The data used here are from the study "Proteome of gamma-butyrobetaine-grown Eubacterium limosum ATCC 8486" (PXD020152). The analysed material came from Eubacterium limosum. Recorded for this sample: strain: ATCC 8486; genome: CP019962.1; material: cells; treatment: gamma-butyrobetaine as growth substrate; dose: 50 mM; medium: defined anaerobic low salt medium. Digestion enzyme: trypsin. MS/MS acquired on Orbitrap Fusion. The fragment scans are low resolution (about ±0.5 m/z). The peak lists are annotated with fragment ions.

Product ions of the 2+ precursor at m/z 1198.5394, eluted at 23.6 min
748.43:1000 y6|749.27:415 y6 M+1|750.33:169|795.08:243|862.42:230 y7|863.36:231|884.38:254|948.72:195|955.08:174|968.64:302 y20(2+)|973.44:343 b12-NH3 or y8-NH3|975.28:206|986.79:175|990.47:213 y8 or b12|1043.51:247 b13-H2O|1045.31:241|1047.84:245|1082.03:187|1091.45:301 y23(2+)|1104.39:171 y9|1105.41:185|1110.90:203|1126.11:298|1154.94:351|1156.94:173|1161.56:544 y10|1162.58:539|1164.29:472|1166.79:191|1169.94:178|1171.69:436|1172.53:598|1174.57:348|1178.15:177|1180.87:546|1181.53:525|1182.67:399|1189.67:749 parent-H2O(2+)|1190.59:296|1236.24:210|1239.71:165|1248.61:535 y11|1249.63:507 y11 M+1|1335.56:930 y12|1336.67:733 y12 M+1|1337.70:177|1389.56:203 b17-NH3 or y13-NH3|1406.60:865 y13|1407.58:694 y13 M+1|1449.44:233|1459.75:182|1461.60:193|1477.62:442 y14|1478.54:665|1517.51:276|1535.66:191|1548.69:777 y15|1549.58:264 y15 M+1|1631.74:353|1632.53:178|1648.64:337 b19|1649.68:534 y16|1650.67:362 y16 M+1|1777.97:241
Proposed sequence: QSSASGTGATAAASSGNQNPEFEAR
Conf.: 99%
Modified residues: none; Chemical formula: C95H150N32O41; Monoisotopic mass: 2395.0636 Da; Mass error: +0.3 ppm; Intensity explained: 51%; Stretches of unproven order: Q1-S2, S3-S5, G6-A9, N17-Q18, P20-R25